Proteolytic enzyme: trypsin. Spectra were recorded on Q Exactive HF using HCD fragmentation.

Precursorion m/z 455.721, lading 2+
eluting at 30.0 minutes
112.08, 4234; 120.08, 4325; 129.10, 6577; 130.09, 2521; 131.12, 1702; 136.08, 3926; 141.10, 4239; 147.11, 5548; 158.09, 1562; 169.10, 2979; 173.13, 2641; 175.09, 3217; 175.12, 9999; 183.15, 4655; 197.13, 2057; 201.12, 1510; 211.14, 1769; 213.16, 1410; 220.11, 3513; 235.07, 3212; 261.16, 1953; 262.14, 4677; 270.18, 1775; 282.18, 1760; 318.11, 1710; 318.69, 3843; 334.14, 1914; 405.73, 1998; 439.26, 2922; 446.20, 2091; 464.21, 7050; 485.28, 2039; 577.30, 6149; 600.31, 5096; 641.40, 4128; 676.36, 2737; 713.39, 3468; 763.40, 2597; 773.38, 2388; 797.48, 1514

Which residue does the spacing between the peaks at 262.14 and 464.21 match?
Spacing 202.07 -> tryptophan (W) with oxidation, residue mass 202.07.

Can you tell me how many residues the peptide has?
Residue count: 7.

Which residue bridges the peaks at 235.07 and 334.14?
The match is valine (V): gap 99.07, residue mass 99.07.

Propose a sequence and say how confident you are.
M(ox)SVIW(ox)DK
Reliability: 0.90
Also possible: none found

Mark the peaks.
129.10	y1-H2O
130.09	y1-NH3
147.11	y1
235.07	b2
262.14	y2
334.14	b3
446.20	y3-H2O
464.21	y3
577.30	y4
676.36	y5
763.40	y6

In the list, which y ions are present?
y1, y2, y3, y4, y5 and y6.

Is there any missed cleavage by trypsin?
Missed cleavages: none.

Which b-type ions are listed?
b2 and b3.

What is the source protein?
Dihydropyrimidinase-related protein 2 (DPYSL2, Q16555), residues 362 to 368; the same sequence is also encoded elsewhere (other genes: 1).